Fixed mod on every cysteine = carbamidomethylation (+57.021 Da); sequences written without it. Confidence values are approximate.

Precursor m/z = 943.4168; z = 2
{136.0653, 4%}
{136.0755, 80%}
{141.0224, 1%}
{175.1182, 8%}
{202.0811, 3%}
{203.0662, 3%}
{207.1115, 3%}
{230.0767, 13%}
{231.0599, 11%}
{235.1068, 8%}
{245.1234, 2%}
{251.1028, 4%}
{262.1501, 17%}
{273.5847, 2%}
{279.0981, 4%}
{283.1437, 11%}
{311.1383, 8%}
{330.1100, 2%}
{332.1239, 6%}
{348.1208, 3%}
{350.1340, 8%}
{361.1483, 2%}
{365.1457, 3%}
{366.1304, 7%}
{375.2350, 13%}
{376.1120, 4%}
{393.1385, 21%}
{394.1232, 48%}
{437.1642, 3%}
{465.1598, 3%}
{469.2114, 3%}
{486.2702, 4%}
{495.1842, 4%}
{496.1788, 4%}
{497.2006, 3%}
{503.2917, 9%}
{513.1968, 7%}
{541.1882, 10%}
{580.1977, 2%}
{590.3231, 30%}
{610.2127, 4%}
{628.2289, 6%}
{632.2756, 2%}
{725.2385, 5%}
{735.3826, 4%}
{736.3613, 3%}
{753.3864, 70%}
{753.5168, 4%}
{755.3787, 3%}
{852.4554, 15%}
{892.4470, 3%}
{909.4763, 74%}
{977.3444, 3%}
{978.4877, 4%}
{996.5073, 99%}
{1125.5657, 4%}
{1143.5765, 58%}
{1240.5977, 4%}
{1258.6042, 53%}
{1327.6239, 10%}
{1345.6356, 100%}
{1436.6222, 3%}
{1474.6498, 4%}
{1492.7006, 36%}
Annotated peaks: 175.1182 is y1 +R; 262.1501 is y2 +S; 375.2350 is y3 +I; 503.2917 is y4 +Q; 590.3231 is y5 +S; 753.3864 is y6 +Y; 852.4554 is y7 +V; 909.4763 is y8 +G; 996.5073 is y9 +S; 1143.5765 is y10 +F; 1258.6042 is y11 +D; 1345.6356 is y12 +S; 1492.7006 is y13 +F; 230.0767 is b2 +ND; 393.1385 is b3 +Y; 245.1234 is y2-NH3; 486.2702 is y4-NH3; 735.3826 is y6-H2O; 736.3613 is y6-NH3; 892.4470 is y8-NH3; 1125.5657 is y10-H2O; 1240.5977 is y11-H2O; 1327.6239 is y12-H2O; 376.1120 is b3-NH3; 610.2127 is b5-NH3; 725.2385 is b6-NH3; 202.0811 is a2; 365.1457 is a3; 203.0662 is internal-SD; 207.1115 is internal-FS-CO; 235.1068 is internal-FS; 251.1028 is internal-YS; 279.0981 is internal-DY; 283.1437 is internal-YF-CO; 311.1383 is internal-YF; 332.1239 is internal-FSD-H2O; 350.1340 is internal-FSD; 437.1642 is internal-SDFS; 497.2006 is internal-FSDF; 513.1968 is internal-DYFS; 136.0755 is Imm-Y
Peptide candidates: {"NDYFSDFSGVYSQISR picked at isotope +1": "90%"}
Mods: none | Chemical formula: C84H117N21O29 | Calculated mass: 1883.8326 Da | Intensity explained: 86% | Bond coverage: 14 of 15 | Residues whose order the peaks leave open: N1-D2

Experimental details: Proteins were digested with trypsin. The instrument used was Q Exactive.